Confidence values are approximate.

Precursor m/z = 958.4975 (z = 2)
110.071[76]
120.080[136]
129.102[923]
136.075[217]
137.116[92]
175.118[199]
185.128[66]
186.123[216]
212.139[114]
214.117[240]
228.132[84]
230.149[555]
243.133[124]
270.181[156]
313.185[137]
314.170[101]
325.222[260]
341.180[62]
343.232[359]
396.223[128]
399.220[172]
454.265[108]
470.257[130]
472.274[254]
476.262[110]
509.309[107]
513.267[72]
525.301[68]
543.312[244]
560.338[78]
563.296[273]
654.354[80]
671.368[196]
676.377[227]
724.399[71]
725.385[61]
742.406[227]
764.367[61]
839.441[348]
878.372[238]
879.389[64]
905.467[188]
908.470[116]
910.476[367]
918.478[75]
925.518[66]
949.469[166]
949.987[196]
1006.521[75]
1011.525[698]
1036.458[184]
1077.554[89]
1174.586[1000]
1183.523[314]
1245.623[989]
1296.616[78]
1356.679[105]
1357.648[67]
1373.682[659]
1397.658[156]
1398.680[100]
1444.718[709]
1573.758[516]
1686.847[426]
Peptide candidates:
* TKLEAQAYTAYLSGMLR (very high, 99%)
PTMs: none
Formula: C85H138N22O26S
Error: -3.6 ppm
Matched intensity: 68%
Cleavages seen: 13 of 16
Source protein: Signal recognition particle subunit SRP68 (SRP68, Q9UHB9)
Residues: 182-198
Precursor neutral mass: 1914.980 Da
Matched peaks:
110.071[76] = ?
120.080[136] = ?
129.102[923] = ?
136.075[217] = imm. Y
137.116[92] = ?
175.118[199] = y1
185.128[66] = ?
186.123[216] = ?
212.139[114] = b2-H2O
214.117[240] = ?
228.132[84] = ?
230.149[555] = b2
243.133[124] = internal LE
270.181[156] = ?
313.185[137] = ?
314.170[101] = internal LEA
325.222[260] = b3-H2O
341.180[62] = ?
343.232[359] = b3
396.223[128] = ?
399.220[172] = ?
454.265[108] = b4-H2O
470.257[130] = ?
472.274[254] = b4
476.262[110] = y4
509.309[107] = ?
513.267[72] = ?
525.301[68] = b5-H2O
543.312[244] = b5
560.338[78] = ?
563.296[273] = y5
654.354[80] = ?
671.368[196] = b6
676.377[227] = y6
724.399[71] = b7-H2O
725.385[61] = b7-NH3
742.406[227] = b7
764.367[61] = ?
839.441[348] = y7
878.372[238] = ?
879.389[64] = ?
905.467[188] = b8
908.470[116] = ?
910.476[367] = y8
918.478[75] = ?
925.518[66] = ?
949.469[166] = ?
949.987[196] = p-NH3++
1006.521[75] = b9
1011.525[698] = y9
1036.458[184] = ?
1077.554[89] = b10
1174.586[1000] = y10
1183.523[314] = ?
1245.623[989] = y11
1296.616[78] = ?
1356.679[105] = ?
1357.648[67] = ?
1373.682[659] = y12
1397.658[156] = ?
1398.680[100] = ?
1444.718[709] = y13
1573.758[516] = y14
1686.847[426] = y15

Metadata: Species sampled: Homo sapiens. Sample details: material: cultured cells; method: SILAC triplex (light, medium, heavy), Q Exactive HCD DDA; mixed cell types: embryonic stem cells, embryonic stem cell-derived MSC, bone marrow-derived MSC; extract: nuclear protein fraction; fraction: 11. Digestion protease: trypsin. Ions fragmented via HCD.